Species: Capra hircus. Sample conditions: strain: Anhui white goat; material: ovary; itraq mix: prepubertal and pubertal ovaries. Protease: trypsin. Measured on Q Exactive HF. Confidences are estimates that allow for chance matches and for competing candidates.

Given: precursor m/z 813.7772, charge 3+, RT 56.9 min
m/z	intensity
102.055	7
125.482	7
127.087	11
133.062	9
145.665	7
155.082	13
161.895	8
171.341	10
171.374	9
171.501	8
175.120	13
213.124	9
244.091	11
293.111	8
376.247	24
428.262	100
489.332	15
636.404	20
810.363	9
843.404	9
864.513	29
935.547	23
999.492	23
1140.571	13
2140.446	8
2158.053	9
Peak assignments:
175.120  y1 +R
428.262  y4 +PGV
843.404  y9
1140.571  y12 +PVT
376.247  b1 +[iTRAQ8plex]-A
489.332  b2 +L
636.404  b3 +F
864.513  b5 +LD
935.547  b6 +A
127.087  internal GP-CO
155.082  internal GP
244.091  internal GEG
102.055  E immonium
Possible sequences:
#1 [iTRAQ8plex]-ALFLDALGPPPVTGEGGDPGVR, 90%
Modifications: an iTRAQ 8-plex tag on the N-terminus
Monoisotopic mass: 2438.3112 Da
Error: -0.6 ppm
Bond coverage: 9 of 21
Measured neutral mass: 2438.310 Da